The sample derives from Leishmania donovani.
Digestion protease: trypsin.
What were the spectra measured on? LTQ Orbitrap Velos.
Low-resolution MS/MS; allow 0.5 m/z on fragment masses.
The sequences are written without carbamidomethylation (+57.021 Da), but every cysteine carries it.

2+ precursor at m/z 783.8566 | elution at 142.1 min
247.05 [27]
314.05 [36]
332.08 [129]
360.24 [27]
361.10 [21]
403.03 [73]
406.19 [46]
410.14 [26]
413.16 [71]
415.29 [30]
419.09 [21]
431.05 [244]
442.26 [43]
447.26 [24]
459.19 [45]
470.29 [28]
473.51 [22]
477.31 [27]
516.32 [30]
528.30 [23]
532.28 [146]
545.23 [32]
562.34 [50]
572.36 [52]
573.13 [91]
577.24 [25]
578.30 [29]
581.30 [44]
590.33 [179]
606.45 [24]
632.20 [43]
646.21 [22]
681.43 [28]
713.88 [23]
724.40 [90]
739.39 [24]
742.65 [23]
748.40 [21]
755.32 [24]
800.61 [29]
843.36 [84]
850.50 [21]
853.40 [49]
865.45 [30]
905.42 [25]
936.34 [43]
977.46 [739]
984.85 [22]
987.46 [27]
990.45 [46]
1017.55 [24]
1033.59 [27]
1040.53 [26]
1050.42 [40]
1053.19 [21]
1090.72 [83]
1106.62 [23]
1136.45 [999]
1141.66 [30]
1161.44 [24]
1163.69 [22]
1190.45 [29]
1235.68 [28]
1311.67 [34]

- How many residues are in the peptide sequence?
  13 amino acid residues.

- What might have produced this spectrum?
  SDEVPWEFSEDVK
Match probability: 99%

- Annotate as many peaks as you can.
  577.24 → y5
724.40 → y6
853.40 → y7
1136.45 → y9
1235.68 → y10
332.08 → b3
431.05 → b4
528.30 → b5
843.36 → b7
990.45 → b8
314.05 → b3-H2O
413.16 → b4-H2O

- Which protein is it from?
  Long-chain-fatty-acid-CoA ligase, putative (LDBPK_010510, A0A451EJA5), residues 15 to 27 (shared; other genes: 2).

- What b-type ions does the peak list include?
  b3, b4, b5, b7 and b8.